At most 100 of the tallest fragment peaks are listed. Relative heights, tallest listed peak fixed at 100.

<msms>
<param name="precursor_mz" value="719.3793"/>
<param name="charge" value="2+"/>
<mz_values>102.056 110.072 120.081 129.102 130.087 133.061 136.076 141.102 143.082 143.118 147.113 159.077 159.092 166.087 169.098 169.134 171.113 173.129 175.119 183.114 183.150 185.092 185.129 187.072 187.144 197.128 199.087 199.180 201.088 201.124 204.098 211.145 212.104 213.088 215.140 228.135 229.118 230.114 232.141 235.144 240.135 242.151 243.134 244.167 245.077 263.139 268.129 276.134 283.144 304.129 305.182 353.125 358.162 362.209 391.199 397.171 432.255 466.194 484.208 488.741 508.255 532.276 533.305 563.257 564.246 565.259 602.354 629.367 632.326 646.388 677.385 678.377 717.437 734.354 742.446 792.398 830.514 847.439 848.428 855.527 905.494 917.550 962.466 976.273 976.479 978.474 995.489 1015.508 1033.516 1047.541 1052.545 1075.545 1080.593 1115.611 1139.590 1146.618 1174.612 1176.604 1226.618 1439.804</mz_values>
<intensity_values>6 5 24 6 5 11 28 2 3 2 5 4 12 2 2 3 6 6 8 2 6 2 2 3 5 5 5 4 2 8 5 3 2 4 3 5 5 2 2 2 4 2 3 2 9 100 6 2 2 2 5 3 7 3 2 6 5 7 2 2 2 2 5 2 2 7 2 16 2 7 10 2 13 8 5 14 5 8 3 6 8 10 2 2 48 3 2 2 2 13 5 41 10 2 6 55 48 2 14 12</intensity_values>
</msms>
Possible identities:
* EDIYSLALTAVSR (confidence 99%)
Elemental formula: C63H104N16O22; Theoretical neutral mass: 1436.7511 Da; Bonds covered: 10 of 12; Protein match: Hydroxymethylglutaryl-CoA synthase (SMACR_06340, A0A8S8ZYV6); Protein's organism: Sordaria macrospora; Measured neutral mass: 1436.744 Da; Order not shown by the fragments: E1-D2, A10-V11
Fragment ions:
a1	102.056
imm Y	136.076
y1	175.119
b2	245.077
b3	358.162
y4	432.255
y5	533.305
y6-NH3	629.367
y6	646.388
y7	717.437
y8	830.514
y9	917.550
y10	1080.593
b11	1176.604

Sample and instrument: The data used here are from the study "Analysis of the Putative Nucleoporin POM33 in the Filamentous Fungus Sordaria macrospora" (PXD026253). The origin of the sample is Sordaria macrospora. Mycelium grown 3 d in liquid BMM; anti-TagRFP-T immunoprecipitation on Protein G Dynabeads; SDS-PAGE, lanes cut into 4 pieces, tryptic in-gel digestion, C18 StageTips; nanoLC C18 94 min gradient, Q Exactive HF, top10 HCD DDA; MaxQuant LFQ. Sample details: material: mycelium; medium: biomalt maize medium (BMM), liquid; time: 3 days growth; extract: anti-TagRFP-T pulldown, in-gel tryptic digest. Cleavage enzyme: trypsin. Measurements were performed with Q Exactive HF as the instrument. Charge deconvolution was applied to those fragments whose charge was readable.